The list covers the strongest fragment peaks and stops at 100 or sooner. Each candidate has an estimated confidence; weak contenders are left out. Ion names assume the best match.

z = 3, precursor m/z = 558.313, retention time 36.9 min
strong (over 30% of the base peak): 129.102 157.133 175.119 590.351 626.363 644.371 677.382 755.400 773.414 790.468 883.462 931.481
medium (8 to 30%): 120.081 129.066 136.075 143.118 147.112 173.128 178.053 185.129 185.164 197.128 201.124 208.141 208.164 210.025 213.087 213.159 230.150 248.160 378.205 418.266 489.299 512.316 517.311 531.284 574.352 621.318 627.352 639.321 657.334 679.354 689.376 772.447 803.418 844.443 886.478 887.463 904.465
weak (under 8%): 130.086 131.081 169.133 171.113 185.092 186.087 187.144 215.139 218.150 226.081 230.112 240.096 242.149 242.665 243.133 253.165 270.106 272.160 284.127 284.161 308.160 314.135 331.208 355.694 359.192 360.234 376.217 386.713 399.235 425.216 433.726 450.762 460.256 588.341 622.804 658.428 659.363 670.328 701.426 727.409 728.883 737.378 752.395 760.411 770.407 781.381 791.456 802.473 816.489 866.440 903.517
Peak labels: y1+ 147.11 | y2+ 248.16 | y3+ 376.22 | y4+ 489.30 | y5+ 590.35 | y6+ 677.38 | y7+ 790.47 | b3+ 399.24 | b4+ 512.32 | b5+ 626.36 | b6+ 755.40 | b6++ 378.21 | b7+ 883.46 | y1-H2O+ 129.10 | y1-NH3+ 130.09 | y2-H2O+ 230.15 | y3-NH3+ 359.19 | y6-H2O+ 659.36 | y7-H2O+ 772.45 | y8-H2O++ 450.76 | b2-NH3+ 253.17 | b7-NH3+ 866.44 | b7-NH3++ 433.73 | a6+ 727.41
Suggested sequence: LRELNEQLSTLQTK - 0.99
Mods: none
Explained intensity: 36%
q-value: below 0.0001
Source protein: Peptidyl-dipeptidase Dcp (RAM_23615, A0A9R0NYY4)
Position in protein: 159-172
Protein's organism: Amycolatopsis mediterranei
Order taken from the database: L1-E3
Probable co-eluting peptide: ALSAELAEGVR/2 at m/z 558.31, with y1+ 175.12 | b2+ 185.13 | b3+ 272.16 | y3+ 331.21 | y5+ 531.28 | y6+ 644.37 | y7+ 773.41 | y9+ 931.48

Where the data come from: The material is from Amycolatopsis mediterranei S699. The digest was prepared with trypsin. The measurements were made on Q Exactive.